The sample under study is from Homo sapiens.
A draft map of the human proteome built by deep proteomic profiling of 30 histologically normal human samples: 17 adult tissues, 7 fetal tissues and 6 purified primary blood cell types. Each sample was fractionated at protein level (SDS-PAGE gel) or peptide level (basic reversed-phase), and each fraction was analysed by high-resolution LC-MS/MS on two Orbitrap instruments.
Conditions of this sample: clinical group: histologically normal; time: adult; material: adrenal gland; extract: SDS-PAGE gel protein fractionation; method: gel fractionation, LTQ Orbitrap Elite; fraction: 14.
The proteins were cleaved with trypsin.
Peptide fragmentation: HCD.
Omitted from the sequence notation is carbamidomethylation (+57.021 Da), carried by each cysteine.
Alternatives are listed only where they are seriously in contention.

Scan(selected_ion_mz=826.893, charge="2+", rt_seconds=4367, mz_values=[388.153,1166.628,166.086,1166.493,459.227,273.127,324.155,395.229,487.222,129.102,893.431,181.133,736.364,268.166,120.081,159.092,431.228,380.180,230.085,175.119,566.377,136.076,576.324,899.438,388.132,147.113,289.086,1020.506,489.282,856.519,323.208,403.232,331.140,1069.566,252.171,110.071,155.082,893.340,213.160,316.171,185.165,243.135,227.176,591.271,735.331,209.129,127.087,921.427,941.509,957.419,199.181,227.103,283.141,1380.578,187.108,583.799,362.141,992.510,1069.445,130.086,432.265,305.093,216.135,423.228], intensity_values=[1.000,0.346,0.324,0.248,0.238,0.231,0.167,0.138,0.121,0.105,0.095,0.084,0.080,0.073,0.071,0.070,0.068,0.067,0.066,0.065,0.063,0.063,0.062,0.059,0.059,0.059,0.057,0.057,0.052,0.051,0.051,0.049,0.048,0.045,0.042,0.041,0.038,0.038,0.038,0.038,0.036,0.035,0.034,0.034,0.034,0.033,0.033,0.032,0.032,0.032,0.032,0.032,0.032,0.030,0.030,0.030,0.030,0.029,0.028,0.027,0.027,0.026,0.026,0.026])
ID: [Acetyl]-VMDVPGLYCSGWVK (0.99)
PTMs: acetylation on the N-terminus
Molecular formula: C75H113N17O21S2
Explained intensity: 43%
Protein match: NADPH:adrenodoxin oxidoreductase, mitochondrial (FDXR, P22570)
Position in protein: 387-400
Observed mass: 1651.771 Da
Interpreted peaks:
y1 147.113
y3 432.265
y4 489.282
b2 273.127
b3 388.153
b4 487.222
y1-18 129.102
y1-17 130.086
b7-18 736.364
b8-18 899.438
a4 459.227
int(PGL) 268.166
int(CSG) 305.093
int(SGW) 331.140
int(PGLY) 431.228
imm Y 136.076
imm W 159.092